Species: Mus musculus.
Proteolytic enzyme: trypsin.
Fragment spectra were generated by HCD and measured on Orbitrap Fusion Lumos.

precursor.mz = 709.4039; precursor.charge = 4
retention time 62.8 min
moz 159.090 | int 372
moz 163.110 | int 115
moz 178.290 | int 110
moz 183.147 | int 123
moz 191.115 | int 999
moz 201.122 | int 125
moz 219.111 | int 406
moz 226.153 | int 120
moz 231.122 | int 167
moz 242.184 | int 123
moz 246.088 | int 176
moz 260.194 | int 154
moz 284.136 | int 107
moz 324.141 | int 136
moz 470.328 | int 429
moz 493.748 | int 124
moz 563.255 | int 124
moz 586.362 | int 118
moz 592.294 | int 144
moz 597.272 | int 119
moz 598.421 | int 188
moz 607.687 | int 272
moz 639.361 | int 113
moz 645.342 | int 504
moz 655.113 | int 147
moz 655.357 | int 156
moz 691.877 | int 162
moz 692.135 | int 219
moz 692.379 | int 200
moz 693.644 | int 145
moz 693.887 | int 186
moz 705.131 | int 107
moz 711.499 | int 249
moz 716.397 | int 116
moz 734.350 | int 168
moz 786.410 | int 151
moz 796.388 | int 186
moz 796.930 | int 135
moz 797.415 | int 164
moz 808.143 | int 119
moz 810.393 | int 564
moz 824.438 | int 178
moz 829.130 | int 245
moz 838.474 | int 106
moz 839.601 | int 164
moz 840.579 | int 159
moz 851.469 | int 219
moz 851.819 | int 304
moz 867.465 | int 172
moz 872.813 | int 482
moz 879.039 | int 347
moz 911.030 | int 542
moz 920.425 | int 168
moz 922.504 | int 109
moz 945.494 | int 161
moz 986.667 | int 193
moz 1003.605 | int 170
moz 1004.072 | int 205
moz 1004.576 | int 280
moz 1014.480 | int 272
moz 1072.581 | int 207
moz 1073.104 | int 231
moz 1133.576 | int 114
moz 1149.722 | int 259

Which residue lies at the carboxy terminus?
K (lysine).

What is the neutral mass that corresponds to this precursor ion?
The expression (m/z − 1.00728) × 4 evaluates to 2833.586 Da.

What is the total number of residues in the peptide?
The peptide is 22 residues long.

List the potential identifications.
- AFMNVKHWPWM(ox)KLYFKIKPLLK [0.90]

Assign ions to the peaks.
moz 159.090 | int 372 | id imm W
moz 163.110 | int 115 | id none
moz 178.290 | int 110 | id none
moz 183.147 | int 123 | id none
moz 191.115 | int 999 | id a2
moz 201.122 | int 125 | id none
moz 219.111 | int 406 | id b2
moz 226.153 | int 120 | id KP internal
moz 231.122 | int 167 | id none
moz 242.184 | int 123 | id y2-H2O
moz 246.088 | int 176 | id MN internal
moz 260.194 | int 154 | id y2
moz 284.136 | int 107 | id WP internal
moz 324.141 | int 136 | id HW internal
moz 470.328 | int 429 | id y4
moz 493.748 | int 124 | id none
moz 563.255 | int 124 | id b5
moz 586.362 | int 118 | id none
moz 592.294 | int 144 | id none
moz 597.272 | int 119 | id none
moz 598.421 | int 188 | id y5
moz 607.687 | int 272 | id y14+++
moz 639.361 | int 113 | id none
moz 645.342 | int 504 | id none
moz 655.113 | int 147 | id none
moz 655.357 | int 156 | id none
moz 691.877 | int 162 | id none
moz 692.135 | int 219 | id none
moz 692.379 | int 200 | id none
moz 693.644 | int 145 | id none
moz 693.887 | int 186 | id none
moz 705.131 | int 107 | id parent-NH3++++
moz 711.499 | int 249 | id y6
moz 716.397 | int 116 | id none
moz 734.350 | int 168 | id none
moz 786.410 | int 151 | id none
moz 796.388 | int 186 | id none
moz 796.930 | int 135 | id none
moz 797.415 | int 164 | id none
moz 808.143 | int 119 | id none
moz 810.393 | int 564 | id b7-H2O
moz 824.438 | int 178 | id none
moz 829.130 | int 245 | id y19+++
moz 838.474 | int 106 | id none
moz 839.601 | int 164 | id y7
moz 840.579 | int 159 | id none
moz 851.469 | int 219 | id none
moz 851.819 | int 304 | id none
moz 867.465 | int 172 | id none
moz 872.813 | int 482 | id y20+++
moz 879.039 | int 347 | id y14-CH4SO++
moz 911.030 | int 542 | id y14++
moz 920.425 | int 168 | id none
moz 922.504 | int 109 | id none
moz 945.494 | int 161 | id none
moz 986.667 | int 193 | id y8
moz 1003.605 | int 170 | id none
moz 1004.072 | int 205 | id y15++
moz 1004.576 | int 280 | id y15++ isotope
moz 1014.480 | int 272 | id b8
moz 1072.581 | int 207 | id y16++
moz 1073.104 | int 231 | id none
moz 1133.576 | int 114 | id none
moz 1149.722 | int 259 | id y9

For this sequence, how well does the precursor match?
Error in ppm: +6.1 (calculated m/z 709.3996).

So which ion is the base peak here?
The ion a2 gives the peak at m/z 191.115; it corresponds to the first 2 residues (AF), charge 1+, minus CO.

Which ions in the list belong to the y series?
y2, y4, y5, y6, y7, y8, y9, y14, y15, y16, y19 and y20.